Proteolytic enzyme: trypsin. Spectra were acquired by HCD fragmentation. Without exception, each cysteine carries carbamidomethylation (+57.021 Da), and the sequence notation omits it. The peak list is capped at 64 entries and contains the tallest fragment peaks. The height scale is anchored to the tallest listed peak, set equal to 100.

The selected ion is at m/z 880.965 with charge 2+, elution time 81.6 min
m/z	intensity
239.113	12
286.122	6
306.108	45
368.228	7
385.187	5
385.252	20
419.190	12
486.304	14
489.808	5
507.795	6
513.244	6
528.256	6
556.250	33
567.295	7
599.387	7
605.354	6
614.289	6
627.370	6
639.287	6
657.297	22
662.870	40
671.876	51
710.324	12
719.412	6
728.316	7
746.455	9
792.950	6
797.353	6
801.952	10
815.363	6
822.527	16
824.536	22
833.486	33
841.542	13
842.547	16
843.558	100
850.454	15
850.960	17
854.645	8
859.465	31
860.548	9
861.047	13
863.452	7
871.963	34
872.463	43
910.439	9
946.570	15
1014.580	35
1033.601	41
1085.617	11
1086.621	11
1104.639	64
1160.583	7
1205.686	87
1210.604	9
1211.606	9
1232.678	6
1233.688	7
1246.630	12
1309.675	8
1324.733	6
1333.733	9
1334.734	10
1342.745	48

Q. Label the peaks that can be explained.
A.
m/z 385.25: y3 +PLR
m/z 486.30: y4 +T
m/z 599.39: y5 +L
m/z 746.46: y6 +F
m/z 833.49: y7 +S
m/z 946.57: y8 +I
m/z 1033.60: y9 +S
m/z 1104.64: y10 +A
m/z 1205.69: y11 +T
m/z 1342.75: y12 +H
m/z 671.88: y12^2
m/z 801.95: y14^2 +FI
m/z 306.11: b2 +(+43.01)-DF
m/z 419.19: b3 +I
m/z 556.25: b4 +H
m/z 657.30: b5 +T
m/z 815.36: b7 +AS
m/z 368.23: y3-NH3
m/z 1086.62: y10-H2O
m/z 1324.73: y12-H2O
m/z 662.87: y12-H2O^2
m/z 719.41: y13-H2O^2
m/z 792.95: y14-H2O^2
m/z 639.29: b5-H2O
m/z 710.32: b6-H2O
m/z 797.35: b7-H2O
m/z 910.44: b8-H2O
m/z 528.26: a4
m/z 871.96: prec-H2O^2
m/z 872.46: prec-NH3^2
m/z 239.11: internal-HT

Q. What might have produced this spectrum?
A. (+43.01)-DFIHTASISFLTPLR
Probability: 99%
Other possibilities: none close

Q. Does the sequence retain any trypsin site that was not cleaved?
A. Missed sites: 0.

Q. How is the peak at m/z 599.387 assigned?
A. Peak m/z 599.387 -> y5: the last 5 residues (LTPLR), charge 1+.